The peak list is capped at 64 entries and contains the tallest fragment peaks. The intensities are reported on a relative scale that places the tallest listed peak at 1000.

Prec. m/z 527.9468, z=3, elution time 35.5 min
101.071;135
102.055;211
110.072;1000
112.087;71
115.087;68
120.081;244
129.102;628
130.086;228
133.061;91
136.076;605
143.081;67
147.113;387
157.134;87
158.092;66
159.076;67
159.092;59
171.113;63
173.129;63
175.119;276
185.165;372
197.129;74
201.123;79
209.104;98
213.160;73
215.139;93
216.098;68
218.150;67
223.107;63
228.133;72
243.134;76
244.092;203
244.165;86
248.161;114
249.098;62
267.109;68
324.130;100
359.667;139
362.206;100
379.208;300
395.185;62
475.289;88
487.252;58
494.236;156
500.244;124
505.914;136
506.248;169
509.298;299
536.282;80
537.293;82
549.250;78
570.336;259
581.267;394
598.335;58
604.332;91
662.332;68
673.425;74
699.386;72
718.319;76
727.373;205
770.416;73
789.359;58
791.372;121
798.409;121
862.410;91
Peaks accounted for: 147.113 is y1 +K | 248.161 is y2 +T | 362.206 is y3 +N | 475.289 is y4 +I | 604.332 is y5 +E | 213.160 is b2 +LV | 536.282 is b5 +DAH | 129.102 is y1-H2O | 130.086 is y1-NH3 | 185.165 is a2 | 324.130 is internal DAH | 101.071 is imm Q | 102.055 is imm E | 110.072 is imm H
Suggested sequence: LVDAHNSQIEINTK (near certain, 99%)
Monoisotopic mass: 1580.8158 Da
Share of listed intensity explained: 37%
Residues whose order the peaks leave open: L1-V2, D3-H5, N6-I9

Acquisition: The sample comes from Drosophila melanogaster. Proteolysis was carried out with trypsin. Instrument = Q Exactive; fragmentation = HCD.